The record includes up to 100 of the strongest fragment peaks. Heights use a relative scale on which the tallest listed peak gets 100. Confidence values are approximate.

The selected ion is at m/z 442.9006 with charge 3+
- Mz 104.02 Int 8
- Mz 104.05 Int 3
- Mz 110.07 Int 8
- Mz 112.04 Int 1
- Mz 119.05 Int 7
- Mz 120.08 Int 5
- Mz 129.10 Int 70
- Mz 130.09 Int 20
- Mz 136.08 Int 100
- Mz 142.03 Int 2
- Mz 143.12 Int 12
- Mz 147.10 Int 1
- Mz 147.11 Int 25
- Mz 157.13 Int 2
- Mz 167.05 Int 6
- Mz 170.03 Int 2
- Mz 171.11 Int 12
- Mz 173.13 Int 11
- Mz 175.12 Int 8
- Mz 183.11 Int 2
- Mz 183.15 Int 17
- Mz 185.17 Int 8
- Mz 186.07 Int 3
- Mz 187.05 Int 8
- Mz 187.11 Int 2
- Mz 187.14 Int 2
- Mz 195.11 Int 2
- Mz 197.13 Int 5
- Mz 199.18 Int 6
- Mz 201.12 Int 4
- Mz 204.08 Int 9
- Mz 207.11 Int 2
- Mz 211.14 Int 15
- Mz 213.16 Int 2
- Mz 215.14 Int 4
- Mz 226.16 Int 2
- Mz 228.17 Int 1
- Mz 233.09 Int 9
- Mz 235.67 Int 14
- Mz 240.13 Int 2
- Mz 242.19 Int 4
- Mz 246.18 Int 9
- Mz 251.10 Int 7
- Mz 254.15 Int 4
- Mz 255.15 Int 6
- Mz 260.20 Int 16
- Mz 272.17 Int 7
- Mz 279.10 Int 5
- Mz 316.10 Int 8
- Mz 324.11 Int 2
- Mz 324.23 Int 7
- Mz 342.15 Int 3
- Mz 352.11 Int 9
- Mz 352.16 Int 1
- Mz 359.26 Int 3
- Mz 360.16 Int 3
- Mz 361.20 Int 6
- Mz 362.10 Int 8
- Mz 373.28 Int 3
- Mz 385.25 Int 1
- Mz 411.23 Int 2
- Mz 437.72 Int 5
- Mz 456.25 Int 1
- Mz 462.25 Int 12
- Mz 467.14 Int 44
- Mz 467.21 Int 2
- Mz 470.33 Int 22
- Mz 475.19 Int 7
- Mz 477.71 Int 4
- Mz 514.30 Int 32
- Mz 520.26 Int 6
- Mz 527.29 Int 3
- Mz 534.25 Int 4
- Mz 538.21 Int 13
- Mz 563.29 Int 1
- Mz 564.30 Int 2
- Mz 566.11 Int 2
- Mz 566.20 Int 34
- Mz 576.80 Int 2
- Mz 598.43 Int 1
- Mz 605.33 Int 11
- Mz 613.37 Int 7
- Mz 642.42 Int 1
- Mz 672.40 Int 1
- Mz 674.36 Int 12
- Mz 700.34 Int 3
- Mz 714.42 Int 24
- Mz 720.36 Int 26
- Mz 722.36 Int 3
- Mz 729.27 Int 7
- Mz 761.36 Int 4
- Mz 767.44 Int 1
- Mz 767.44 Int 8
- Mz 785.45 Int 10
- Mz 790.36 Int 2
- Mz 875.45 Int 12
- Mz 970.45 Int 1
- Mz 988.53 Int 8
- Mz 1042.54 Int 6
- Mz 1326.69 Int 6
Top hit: C[Pyro-carbamidomethyl]AHDVYKPILK
Certainty: 70%
Runners-up: something unlisted - 30%
Peak annotations: immonium H at 110.07, y1-H2O at 129.10, y1-NH3 at 130.09, immonium Y at 136.08, y1 at 147.11, a2 at 187.05, y3++ at 187.14, y4++ at 235.67, y2-H2O at 242.19, y2 at 260.20, a3 at 324.11, b3 at 352.11, y3 at 373.28, b4 at 467.14, y4 at 470.33, b8++ at 477.71, b9++ at 534.25, a5 at 538.21, b5 at 566.20, y5 at 598.43, b6 at 729.27, p at 1326.69

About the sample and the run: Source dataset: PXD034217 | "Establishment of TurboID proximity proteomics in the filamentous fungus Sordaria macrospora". The sample derives from Sordaria macrospora. Experimental condition: material: mycelium; medium: Sordaria Westergaard's medium with 50 nM biotin and 40 mg/L arginine; time: 4 days growth; treatment: biotin boost 10 µM, 30 min; extract: biotin affinity purification (Strep-Tactin). Proteins were digested with trypsin. The instrument was Q Exactive HF. These are deconvoluted peaks, so an ion of higher charge, the precursor included, can appear at its 1+ m/z.